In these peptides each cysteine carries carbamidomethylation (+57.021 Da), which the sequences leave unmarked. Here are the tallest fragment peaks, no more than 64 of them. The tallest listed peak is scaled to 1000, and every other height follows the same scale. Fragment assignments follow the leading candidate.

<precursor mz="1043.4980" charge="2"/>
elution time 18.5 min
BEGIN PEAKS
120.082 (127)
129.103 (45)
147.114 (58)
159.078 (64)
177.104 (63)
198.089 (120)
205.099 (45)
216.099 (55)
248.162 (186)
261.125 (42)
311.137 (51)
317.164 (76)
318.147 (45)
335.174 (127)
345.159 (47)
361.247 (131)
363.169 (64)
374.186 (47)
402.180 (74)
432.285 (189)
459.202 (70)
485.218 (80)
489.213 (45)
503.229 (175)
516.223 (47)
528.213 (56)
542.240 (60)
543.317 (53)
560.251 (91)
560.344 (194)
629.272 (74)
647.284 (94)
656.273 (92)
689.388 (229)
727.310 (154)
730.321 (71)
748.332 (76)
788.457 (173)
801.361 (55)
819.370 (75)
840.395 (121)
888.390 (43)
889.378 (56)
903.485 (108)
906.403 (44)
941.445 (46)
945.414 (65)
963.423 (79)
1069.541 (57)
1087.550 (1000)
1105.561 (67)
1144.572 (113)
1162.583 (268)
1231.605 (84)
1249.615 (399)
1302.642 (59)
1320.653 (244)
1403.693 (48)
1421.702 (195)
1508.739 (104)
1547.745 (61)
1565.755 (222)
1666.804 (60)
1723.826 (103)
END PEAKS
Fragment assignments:
- 147.114: y(1) +K
- 248.162: y(2) +T
- 361.247: y(3) +L
- 432.285: y(4) +A
- 560.344: y(5) +Q
- 689.388: y(6) +E
- 788.457: y(7) +V
- 903.485: y(8) +D
- 1105.561: y(9) +W[Oxidation]
- 1162.583: y(10) +G
- 1249.615: y(11) +S
- 1320.653: y(12) +A
- 1421.702: y(13) +T
- 1508.739: y(14) +S
- 1565.755: y(15) +G
- 1666.804: y(16) +T
- 1723.826: y(17) +G
- 159.078: b(2) +GT
- 216.099: b(3) +G
- 363.169: b(4) +F
- 129.103: y(1)-H2O
- 543.317: y(5)-NH3
- 1087.550: y(9)-H2O
- 1144.572: y(10)-H2O
- 1231.605: y(11)-H2O
- 1302.642: y(12)-H2O
- 1403.693: y(13)-H2O
- 1547.745: y(15)-H2O
- 198.089: b(3)-H2O
- 345.159: b(4)-H2O
- 402.180: b(5)-H2O
- 503.229: b(6)-H2O
- 560.251: b(7)-H2O
- 647.284: b(8)-H2O
- 748.332: b(9)-H2O
- 819.370: b(10)-H2O
- 906.403: b(11)-H2O
- 963.423: b(12)-H2O
- 335.174: a(4)
- 177.104: internal GF-CO
- 205.099: internal GF
- 120.082: immonium F
ID: GTGFGTGSTASGW[Oxidation]DVEQALTK
Confidence: 90%
Also possible: none found
Mods: oxidation on W13; Molecular formula: C89H136N24O34; Theoretical neutral mass: 2084.9651 Da; Explained intensity: 80%; Neutral mass: 2084.981 Da; Order not fixed by the main ion series: G1-T2

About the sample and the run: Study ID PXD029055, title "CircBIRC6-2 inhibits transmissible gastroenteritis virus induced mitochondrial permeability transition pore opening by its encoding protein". Sampled organism(s): Sus scrofa domesticus. Porcine IPEC-J2 cells overexpressing Flag-tagged BIRC6-236aa were infected with the virus. Lysates were immunoprecipitated with anti-Flag or control IgG in two replicates to identify interacting proteins, and one run analysed BIRC6-236aa peptides. IPEC-J2 cells transfected with Flag-BIRC6-236aa for 48 h, then infected with TGEV at 1 MOI for 12 h. Lysates immunoprecipitated with anti-Flag or IgG on protein A/G agarose, run on SDS-PAGE, trypsin digested, nanoLC-MS/MS on Orbitrap (DDA). Digestion enzyme: trypsin. Acquisition details: instrument Orbitrap Fusion Lumos, fragmentation HCD.